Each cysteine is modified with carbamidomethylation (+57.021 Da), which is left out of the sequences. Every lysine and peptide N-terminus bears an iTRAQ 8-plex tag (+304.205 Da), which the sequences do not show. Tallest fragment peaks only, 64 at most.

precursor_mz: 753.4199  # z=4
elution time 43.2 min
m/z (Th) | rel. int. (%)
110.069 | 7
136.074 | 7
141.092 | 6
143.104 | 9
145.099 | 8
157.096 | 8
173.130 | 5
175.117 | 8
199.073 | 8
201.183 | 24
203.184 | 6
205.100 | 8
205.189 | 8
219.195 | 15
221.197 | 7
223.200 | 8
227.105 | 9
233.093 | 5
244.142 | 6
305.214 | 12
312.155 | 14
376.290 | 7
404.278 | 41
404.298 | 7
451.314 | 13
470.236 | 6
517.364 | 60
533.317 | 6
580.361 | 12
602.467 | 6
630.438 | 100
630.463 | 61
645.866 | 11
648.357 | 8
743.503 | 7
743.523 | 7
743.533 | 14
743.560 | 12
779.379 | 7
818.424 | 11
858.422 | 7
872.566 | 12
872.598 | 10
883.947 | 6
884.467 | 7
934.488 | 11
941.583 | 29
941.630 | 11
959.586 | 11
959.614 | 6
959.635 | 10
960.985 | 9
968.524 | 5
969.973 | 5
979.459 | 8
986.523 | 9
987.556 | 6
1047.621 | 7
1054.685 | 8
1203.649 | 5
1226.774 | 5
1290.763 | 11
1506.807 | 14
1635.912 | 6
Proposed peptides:
1. VLLIESLATMETDSRPELQEK (almost certain)
Chemical formula: C117[13C]14H224N32[15N]2O43S
Monoisotopic mass: 3009.6518 Da
Precursor mass error: -0.4 ppm
Share of listed intensity explained: 51%
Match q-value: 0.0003
Neutral mass: 3009.650 Da
Residues the ladder does not order: T12-D13, S14-Q19
Peak identities:
mz,ion
451.314,y1
580.361,y2
645.866,y8 2+
1506.807,y10
818.424,y11 2+
883.947,y12 2+
934.488,y13 2+
969.973,y14 2+
404.278,b1
517.364,b2
630.438,b3
743.533,b4
872.566,b5
959.614,b6
960.985,y14-H2O 2+
941.583,b6-H2O
1054.685,b7-H2O
1226.774,b9-H2O
376.290,a1
205.100,internal TM-CO
233.093,internal TM
244.142,internal SR
470.236,internal SRPE
305.214,intact tag

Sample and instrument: The sample analysed here came from Felis catus. Sample conditions: time: 7 days post-infection. The peptides result from digestion with trypsin. Instrument used: TripleTOF 5600.